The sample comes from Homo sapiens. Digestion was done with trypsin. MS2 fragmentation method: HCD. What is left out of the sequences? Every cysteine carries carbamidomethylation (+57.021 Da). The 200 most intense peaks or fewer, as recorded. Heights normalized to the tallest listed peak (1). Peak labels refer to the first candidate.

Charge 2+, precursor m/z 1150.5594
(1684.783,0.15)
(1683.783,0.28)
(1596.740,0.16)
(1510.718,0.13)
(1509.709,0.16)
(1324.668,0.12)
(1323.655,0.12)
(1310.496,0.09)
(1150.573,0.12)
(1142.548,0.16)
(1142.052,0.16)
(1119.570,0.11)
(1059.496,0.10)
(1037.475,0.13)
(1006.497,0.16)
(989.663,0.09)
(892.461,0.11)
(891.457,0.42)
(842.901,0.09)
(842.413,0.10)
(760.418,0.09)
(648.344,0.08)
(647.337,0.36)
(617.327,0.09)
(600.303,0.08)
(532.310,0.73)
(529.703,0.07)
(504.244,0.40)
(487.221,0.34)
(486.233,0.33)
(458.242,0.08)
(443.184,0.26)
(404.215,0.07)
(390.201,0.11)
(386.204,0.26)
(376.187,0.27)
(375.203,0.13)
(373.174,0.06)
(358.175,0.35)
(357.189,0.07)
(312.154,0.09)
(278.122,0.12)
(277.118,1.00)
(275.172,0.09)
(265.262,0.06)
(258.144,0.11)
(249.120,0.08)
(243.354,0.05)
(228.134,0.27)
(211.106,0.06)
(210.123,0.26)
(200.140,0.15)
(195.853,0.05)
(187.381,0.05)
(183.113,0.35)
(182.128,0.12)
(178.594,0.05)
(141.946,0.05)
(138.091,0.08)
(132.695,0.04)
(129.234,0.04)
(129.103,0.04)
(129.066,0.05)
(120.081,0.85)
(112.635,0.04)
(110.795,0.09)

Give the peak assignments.
y2 +QK = 275.172, y3 +E = 404.215, y4 +K = 532.310, y5 +D = 647.337, y6 +I = 760.418, y7 +M = 891.457, y8 +D = 1006.497, y9 +L = 1119.570, y11 +GF = 1323.655, y13 +GE = 1509.709, y14 +S = 1596.740, y15 +S = 1683.783, y15^2+ = 842.413, b2 +QV = 228.134, b3 +F = 375.203, b4 +E = 504.244, b5 +I = 617.327, y1-H2O = 129.103, y2-NH3 = 258.144, y3-H2O = 386.204, b2-H2O = 210.123, b2-NH3 = 211.106, b3-H2O = 357.189, b3-NH3 = 358.175, b4-H2O = 486.233, b4-NH3 = 487.221, b5-NH3 = 600.303, a2 = 200.140, prec-NH3^2+ = 1142.052, int(FE) = 277.118, int(DKE) = 373.174, int(VFE) = 376.187, int(FEI) = 390.201, immonium F = 120.081, int(FE) iso1 = 278.122, y5 iso1 = 648.344, y7 iso1 = 892.461, prec-NH3^2+ iso1 = 1142.548, y11 iso1 = 1324.668, y13 iso1 = 1510.718, y15 iso1 = 1684.783

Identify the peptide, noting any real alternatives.
QVFEISSGEGFLDMIDKEQK
Match confidence: confident, 99%

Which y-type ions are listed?
y2, y3, y4, y5, y6, y7, y8, y9, y11, y13, y14 and y15.

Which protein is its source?
Phosducin-like protein (PDCL, Q13371), residues 160 to 179.